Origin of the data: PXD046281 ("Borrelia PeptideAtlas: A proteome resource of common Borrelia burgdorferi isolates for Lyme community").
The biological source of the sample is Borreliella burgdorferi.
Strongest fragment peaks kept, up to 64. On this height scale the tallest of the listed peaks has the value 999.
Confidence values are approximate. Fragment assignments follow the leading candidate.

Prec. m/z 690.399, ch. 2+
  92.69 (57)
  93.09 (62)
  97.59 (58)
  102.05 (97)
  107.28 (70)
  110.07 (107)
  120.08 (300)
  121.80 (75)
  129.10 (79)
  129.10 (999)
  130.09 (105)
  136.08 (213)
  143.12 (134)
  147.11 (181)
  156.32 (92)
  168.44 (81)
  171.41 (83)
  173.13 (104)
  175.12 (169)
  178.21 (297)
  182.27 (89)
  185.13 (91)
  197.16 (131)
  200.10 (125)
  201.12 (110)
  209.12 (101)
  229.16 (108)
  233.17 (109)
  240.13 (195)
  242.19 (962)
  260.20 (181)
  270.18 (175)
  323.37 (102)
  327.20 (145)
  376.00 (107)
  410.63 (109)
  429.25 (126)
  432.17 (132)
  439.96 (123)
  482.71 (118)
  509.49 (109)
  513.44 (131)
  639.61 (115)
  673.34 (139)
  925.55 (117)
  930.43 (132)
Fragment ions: none
Putative peptide: unidentified
Observed mass: 1378.783 Da